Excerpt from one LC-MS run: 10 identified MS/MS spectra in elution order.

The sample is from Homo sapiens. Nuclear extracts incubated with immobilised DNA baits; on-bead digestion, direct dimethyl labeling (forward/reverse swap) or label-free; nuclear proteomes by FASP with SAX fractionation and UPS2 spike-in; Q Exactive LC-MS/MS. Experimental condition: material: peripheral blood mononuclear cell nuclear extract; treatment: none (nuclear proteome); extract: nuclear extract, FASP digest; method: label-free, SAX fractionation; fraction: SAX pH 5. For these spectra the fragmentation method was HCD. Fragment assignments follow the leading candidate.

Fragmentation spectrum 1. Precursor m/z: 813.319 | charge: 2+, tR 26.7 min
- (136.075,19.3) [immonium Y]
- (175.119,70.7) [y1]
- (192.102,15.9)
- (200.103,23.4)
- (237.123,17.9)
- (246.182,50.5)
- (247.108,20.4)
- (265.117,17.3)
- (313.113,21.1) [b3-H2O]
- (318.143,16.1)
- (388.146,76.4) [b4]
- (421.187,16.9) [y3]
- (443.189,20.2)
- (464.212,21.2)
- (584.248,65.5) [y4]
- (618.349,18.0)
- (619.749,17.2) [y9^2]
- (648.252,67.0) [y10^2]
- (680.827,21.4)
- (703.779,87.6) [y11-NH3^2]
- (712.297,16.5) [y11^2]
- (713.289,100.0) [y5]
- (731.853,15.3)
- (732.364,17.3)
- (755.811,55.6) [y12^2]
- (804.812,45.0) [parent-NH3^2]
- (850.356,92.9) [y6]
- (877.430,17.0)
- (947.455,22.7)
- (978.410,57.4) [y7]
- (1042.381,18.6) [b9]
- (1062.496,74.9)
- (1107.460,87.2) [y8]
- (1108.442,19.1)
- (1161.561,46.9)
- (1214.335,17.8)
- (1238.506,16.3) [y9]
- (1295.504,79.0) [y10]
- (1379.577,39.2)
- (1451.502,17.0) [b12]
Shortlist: {"DSQGMEQHEYMDR": 0.99}
Chemical formula: C64H96N20O26S2
Measured neutral mass: 1624.623 Da
Order not shown by the fragments: M11-D12

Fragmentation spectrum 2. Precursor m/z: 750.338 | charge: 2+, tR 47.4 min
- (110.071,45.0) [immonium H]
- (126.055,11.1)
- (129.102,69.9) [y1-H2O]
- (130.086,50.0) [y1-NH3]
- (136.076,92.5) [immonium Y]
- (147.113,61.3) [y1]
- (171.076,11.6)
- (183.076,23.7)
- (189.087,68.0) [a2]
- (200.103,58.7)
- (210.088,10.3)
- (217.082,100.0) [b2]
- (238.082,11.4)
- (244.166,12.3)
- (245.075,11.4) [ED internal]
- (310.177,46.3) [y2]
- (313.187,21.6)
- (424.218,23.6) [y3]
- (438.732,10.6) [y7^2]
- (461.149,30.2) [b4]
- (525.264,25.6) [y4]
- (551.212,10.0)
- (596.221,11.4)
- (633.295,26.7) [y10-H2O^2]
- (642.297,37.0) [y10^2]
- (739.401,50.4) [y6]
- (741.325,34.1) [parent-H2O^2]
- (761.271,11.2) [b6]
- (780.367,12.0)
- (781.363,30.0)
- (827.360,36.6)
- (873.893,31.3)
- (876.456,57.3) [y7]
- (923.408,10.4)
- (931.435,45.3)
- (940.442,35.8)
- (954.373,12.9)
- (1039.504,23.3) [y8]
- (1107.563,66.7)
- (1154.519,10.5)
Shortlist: {"SEEDYHTLTNYK": 0.99}
Chemical formula: C65H94N16O25
Measured neutral mass: 1498.661 Da
Order not shown by the fragments: S1-E2, E3-D4, T7-L8

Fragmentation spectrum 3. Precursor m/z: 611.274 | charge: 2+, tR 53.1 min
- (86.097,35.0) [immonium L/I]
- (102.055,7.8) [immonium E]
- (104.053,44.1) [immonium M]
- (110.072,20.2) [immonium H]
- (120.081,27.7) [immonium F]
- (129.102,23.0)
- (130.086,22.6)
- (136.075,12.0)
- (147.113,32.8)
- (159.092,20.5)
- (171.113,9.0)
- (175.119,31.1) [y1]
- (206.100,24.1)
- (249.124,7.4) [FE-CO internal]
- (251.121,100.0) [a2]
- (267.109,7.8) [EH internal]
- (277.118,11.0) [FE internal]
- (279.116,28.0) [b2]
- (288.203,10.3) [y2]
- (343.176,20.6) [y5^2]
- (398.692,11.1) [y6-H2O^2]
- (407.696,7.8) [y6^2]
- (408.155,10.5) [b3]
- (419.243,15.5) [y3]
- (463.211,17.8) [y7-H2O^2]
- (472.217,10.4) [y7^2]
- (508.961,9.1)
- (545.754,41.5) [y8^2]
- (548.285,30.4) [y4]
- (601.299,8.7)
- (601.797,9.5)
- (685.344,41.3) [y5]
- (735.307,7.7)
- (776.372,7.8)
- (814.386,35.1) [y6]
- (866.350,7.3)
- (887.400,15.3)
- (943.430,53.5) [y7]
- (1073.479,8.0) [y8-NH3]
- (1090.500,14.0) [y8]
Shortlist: {"MFEEHEMIR": 0.99}
Chemical formula: C52H80N14O16S2
Measured neutral mass: 1220.533 Da
Order not shown by the fragments: none

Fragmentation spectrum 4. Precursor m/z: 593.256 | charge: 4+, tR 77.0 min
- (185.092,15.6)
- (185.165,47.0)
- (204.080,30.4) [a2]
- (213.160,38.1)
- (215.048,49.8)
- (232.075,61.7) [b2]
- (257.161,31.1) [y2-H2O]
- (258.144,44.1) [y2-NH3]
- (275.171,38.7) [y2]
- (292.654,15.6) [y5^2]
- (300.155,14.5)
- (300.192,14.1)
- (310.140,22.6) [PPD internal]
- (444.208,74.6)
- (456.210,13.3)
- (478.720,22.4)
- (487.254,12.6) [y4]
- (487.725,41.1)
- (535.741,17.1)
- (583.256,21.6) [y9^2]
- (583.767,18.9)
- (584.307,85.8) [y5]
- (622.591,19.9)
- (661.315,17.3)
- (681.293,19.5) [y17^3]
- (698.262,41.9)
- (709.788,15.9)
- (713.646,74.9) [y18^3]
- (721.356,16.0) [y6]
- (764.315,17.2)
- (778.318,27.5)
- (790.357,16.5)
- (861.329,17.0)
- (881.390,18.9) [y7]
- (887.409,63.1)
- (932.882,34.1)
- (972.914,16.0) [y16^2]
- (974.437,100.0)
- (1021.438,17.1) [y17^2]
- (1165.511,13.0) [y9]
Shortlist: {"AC[Carbamidomethyl]PPSEGDDYIFHC[Carbamidomethyl]HPPDQK": 0.90}
Chemical formula: C102H144N28O34S2
Measured neutral mass: 2368.995 Da
Order not shown by the fragments: A1-C2, S5-I11, F12-H13, P17-D18, Q19-K20

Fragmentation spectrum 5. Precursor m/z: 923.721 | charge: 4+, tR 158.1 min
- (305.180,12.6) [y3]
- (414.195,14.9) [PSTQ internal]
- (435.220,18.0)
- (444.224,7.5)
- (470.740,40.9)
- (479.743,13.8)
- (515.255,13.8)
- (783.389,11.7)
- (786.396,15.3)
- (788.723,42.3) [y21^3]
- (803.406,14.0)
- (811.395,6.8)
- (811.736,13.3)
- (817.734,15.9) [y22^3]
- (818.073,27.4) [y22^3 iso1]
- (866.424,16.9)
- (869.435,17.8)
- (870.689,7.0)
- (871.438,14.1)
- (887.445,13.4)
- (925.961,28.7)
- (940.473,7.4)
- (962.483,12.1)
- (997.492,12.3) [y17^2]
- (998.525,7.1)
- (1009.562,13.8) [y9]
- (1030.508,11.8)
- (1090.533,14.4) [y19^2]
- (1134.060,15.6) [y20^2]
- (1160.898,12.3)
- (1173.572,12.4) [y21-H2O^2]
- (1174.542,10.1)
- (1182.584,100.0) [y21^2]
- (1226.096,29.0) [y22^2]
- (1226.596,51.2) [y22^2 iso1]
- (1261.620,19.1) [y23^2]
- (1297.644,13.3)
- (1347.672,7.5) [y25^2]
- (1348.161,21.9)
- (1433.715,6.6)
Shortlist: {"VLPSTQTTGITAASPSGEADEHYQLQHVNQLLASK": 0.90}
Chemical formula: C159H255N45O56
Measured neutral mass: 3690.855 Da
Order not shown by the fragments: V1-I10, T11-A12, G17-E18, A19-Q26, H27-L32, A33-K35

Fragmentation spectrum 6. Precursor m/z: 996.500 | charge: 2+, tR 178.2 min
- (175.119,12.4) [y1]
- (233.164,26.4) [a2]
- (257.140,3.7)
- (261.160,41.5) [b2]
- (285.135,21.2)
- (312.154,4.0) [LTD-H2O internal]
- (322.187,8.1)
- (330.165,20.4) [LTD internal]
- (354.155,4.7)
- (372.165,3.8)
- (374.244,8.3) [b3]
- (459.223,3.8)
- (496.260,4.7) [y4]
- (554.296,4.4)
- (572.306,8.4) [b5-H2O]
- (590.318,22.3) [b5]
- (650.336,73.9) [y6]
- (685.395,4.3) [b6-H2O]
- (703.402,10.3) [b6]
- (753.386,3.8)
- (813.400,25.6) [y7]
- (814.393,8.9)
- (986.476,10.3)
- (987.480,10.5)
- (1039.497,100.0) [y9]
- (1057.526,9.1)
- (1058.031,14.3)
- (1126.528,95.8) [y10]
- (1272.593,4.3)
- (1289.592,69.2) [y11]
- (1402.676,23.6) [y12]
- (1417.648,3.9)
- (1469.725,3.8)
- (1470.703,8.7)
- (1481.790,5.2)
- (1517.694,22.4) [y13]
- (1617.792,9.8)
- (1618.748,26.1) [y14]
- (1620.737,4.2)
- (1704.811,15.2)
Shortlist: {"LFLTDLYSPEYPGPSHR": 0.99}
Chemical formula: C93H134N22O27
Measured neutral mass: 1990.985 Da
Order not shown by the fragments: L1-F2, P9-E10, P12-G13, P14-H16

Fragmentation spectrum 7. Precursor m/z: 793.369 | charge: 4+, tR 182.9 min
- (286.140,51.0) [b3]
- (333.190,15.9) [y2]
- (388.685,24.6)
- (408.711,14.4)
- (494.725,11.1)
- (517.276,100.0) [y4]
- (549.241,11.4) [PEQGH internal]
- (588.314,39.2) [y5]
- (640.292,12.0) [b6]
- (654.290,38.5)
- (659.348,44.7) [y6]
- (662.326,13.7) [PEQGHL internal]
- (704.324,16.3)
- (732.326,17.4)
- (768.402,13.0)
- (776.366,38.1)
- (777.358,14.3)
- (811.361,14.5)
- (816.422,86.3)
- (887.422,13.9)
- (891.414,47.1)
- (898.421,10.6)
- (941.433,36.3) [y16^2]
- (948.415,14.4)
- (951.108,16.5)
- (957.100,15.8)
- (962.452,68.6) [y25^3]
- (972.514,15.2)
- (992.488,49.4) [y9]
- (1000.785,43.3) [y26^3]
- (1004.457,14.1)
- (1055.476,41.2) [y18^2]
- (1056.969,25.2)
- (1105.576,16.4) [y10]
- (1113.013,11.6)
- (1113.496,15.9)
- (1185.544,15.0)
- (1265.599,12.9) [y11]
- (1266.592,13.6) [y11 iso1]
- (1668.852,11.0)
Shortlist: {"GLDPEQGHLNPMSYTQHC[Carbamidomethyl]ITTMAAPSWK": 0.90}
Chemical formula: C137H208N38O43S3
Measured neutral mass: 3169.447 Da
Order not shown by the fragments: G1-L2, P4-Q6, G7-N10, P11-M12, S13-H17, T20-M22, P25-S26, W27-K28

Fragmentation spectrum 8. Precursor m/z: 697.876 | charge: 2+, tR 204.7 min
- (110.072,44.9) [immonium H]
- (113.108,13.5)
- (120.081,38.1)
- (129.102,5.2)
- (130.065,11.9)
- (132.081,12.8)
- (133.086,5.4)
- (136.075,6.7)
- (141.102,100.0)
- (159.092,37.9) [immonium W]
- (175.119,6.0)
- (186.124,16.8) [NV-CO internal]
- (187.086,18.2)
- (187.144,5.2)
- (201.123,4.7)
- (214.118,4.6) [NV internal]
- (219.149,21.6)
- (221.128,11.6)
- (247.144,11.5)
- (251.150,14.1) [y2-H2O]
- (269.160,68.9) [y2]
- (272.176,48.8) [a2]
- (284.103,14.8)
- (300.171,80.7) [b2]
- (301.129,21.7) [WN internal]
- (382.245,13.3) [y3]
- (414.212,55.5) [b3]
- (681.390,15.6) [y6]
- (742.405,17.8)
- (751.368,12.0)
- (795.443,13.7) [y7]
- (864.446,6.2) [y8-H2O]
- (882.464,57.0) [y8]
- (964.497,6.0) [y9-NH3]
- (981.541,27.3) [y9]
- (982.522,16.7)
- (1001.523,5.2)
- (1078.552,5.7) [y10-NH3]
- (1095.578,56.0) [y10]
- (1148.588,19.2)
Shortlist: {"IWNVSNGELLHL": 0.99}
Chemical formula: C64H99N17O18
Measured neutral mass: 1393.737 Da
Order not shown by the fragments: I1-W2, G7-L9, H11-L12

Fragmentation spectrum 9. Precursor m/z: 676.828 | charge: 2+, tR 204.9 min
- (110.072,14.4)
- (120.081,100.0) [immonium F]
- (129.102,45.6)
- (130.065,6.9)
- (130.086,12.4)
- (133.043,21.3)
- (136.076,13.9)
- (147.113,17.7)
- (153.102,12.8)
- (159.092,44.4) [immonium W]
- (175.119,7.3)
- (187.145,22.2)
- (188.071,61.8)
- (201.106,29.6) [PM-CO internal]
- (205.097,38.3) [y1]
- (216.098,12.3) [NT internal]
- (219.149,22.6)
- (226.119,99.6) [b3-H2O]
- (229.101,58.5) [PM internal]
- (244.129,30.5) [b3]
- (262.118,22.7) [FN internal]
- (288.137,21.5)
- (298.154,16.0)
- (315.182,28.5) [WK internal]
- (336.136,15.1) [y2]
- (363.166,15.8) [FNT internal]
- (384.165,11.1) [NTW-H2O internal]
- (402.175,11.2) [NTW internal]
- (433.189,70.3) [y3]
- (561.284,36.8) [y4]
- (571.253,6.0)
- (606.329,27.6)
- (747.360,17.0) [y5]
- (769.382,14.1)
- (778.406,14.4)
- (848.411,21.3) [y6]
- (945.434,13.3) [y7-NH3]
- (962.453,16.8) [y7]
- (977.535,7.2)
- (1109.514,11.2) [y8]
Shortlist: {"GSVFNTWKPMW": 0.99}
Chemical formula: C65H89N15O15S
Measured neutral mass: 1351.641 Da
Order not shown by the fragments: G1-V3

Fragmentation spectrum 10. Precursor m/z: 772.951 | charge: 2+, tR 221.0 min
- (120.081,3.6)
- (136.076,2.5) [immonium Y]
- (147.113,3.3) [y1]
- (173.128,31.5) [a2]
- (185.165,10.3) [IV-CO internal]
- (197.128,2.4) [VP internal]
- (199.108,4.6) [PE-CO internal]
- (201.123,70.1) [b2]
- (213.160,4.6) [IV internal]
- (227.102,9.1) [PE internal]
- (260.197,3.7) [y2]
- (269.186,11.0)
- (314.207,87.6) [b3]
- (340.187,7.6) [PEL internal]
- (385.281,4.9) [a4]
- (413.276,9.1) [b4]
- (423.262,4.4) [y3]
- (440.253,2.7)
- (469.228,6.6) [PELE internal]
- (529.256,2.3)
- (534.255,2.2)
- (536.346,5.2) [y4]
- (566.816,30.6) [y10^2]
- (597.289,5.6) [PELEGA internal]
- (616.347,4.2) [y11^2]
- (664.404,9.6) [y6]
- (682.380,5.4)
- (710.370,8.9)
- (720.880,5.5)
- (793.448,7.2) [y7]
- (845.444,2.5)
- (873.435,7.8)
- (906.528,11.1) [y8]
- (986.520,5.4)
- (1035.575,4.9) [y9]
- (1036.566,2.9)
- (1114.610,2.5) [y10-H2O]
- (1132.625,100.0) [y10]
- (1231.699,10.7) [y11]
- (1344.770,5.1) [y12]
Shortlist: {"SIIVPELEGALYLK": 0.99}
Chemical formula: C73H121N15O21
Measured neutral mass: 1543.887 Da
Order not shown by the fragments: S1-I2, G9-A10